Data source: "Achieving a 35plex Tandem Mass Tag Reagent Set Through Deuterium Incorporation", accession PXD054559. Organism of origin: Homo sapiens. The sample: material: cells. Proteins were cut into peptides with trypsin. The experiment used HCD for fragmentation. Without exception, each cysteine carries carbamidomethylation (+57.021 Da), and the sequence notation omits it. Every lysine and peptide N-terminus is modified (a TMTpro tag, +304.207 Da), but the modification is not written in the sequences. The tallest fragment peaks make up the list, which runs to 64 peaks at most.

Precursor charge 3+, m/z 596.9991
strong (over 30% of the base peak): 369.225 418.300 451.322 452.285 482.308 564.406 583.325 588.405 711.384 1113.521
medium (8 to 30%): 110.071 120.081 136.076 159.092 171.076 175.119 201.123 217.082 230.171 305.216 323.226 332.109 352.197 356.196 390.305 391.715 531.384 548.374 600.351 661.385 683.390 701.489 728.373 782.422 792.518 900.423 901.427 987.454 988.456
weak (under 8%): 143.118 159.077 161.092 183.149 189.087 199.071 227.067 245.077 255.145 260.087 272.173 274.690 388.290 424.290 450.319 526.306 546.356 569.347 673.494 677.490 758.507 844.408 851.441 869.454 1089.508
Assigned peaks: y1+ (175.119), y2-NH3+ (255.145), int. SGD (260.087), y2+ (272.173), cleaved tag (305.216), y3-NH3+ (352.197), y3+ (369.225), a1+ (390.305), b1+ (418.300), y4+ (482.308), b2+ (531.384), b3+ (588.405), a4+ (673.494), b4+ (701.489), y6+ (728.373), y8+ (900.423), y8+ M+1 (901.427), y9+ (987.454)
Peptide matches:
#1 LIGLTSGDMDLPPR - 0.99
Modifications: only the fixed ones
Elemental formula: C72[13C]7H134N18[15N]2O24S
Error: -1.2 ppm
Intensity explained: 33%
Backbone bonds with an ion: 11 of 13
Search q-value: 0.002
Protein match: RNA-binding protein 26 (RBM26, Q5T8P6)
Residues: 459-472
Species: Homo sapiens
Residues whose order the peaks leave open: G7-D8, M9-D10